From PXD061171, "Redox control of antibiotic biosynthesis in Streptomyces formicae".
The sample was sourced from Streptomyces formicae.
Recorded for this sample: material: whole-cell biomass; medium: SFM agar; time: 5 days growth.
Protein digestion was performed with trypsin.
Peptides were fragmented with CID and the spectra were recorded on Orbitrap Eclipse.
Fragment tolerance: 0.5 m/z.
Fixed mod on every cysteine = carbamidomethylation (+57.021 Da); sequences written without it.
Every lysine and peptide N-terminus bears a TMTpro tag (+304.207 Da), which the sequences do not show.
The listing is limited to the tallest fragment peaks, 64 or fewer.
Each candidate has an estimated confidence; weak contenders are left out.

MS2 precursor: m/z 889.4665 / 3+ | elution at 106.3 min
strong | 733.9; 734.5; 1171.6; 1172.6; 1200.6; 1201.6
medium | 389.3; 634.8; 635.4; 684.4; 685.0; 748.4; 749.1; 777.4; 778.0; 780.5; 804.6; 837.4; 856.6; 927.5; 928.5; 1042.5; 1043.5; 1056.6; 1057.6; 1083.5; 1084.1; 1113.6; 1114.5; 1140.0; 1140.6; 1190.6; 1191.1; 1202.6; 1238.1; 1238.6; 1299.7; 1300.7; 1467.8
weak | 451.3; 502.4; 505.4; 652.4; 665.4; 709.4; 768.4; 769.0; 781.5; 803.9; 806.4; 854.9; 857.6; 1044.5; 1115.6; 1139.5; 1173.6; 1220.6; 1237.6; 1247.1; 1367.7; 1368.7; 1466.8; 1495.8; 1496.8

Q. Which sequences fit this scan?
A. TVFGFAEDPVVSADFDYLTLR [fairly high]

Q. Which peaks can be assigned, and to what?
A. 389.3 y3; 502.4 y4; 505.4 b2; 652.4 b3; 665.4 y5; 684.4 b10++; 709.4 b4; 733.9 b11++; 748.4 y13++; 768.4 b12-H2O++; 777.4 b12++; 780.5 y6; 781.5 y6 M+1; 803.9 b13-H2O++; 856.6 b5; 857.6 b5 M+1; 927.5 y7 or b6; 1042.5 y8; 1056.6 b7; 1057.6 b7 M+1; 1083.5 b17++; 1113.6 y9; 1140.0 b18++; 1171.6 b8; 1172.6 b8 M+1; 1200.6 y10; 1237.6 b20-H2O++; 1247.1 b20++; 1299.7 y11; 1300.7 y11 M+1; 1367.7 b10; 1466.8 b11; 1495.8 y13

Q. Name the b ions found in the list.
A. b2, b3, b4, b5, b7, b8, b10, b11, b12, b17, b18 and b20.

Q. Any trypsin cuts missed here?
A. No, none.

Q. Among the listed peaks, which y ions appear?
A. y3, y4, y5, y6, y8, y9, y10, y11 and y13.